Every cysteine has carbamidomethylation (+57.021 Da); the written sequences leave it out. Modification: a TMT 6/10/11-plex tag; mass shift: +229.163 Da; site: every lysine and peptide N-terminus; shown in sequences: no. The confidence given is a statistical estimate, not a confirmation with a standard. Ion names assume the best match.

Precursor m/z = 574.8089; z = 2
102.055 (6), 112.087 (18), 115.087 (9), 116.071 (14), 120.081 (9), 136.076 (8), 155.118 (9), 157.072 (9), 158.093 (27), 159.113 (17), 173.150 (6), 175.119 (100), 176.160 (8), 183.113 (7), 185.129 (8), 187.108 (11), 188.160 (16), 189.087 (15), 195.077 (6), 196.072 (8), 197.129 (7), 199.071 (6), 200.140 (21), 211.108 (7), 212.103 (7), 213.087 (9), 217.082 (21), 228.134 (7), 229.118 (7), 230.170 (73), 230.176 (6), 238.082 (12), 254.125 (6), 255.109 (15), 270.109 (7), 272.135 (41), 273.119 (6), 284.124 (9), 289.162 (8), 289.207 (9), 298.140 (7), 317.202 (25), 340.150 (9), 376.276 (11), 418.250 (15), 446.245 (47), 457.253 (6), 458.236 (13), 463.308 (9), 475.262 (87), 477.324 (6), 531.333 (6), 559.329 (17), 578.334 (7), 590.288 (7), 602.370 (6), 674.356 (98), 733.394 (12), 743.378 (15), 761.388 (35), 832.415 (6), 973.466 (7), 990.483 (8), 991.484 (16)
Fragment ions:
175.119,y1
289.162,y2
475.262,y4
590.288,y5
832.415,y7
317.202,b1
446.245,b2
559.329,b3
674.356,b4
761.388,b5
158.093,y1-NH3
272.135,y2-NH3
457.253,y4-H2O
458.236,y4-NH3
743.378,b5-H2O
289.207,a1
418.250,a2
531.333,a3
733.394,a5
159.113,int. SV-CO
187.108,int. SV
229.118,int. LD
102.055,immonium E
112.087,immonium R-NH3
230.170,tag ion
Hits:
1) SELDSVNR 0.99
Modifications: only the fixed ones; Elemental formula: C44[13C]4H82N13[15N]O18; Calculated mass: 1147.6036 Da; Precursor mass error: -0.3 ppm; Share of listed intensity explained: 66%; Organism: Drosophila melanogaster; Measured neutral mass: 1147.603 Da

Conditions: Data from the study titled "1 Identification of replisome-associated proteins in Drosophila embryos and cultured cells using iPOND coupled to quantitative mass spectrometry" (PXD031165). This sample is of Drosophila melanogaster origin. Conditions of this sample: material: whole embryos; time: 3-5 h after egg laying (post-MZT); extract: iPOND streptavidin pull-down of EdU-labelled nascent chromatin; multiplexed conditions: EdU pulse and thymidine chase replicates. Protease: trypsin. How were the ions fragmented? By HCD.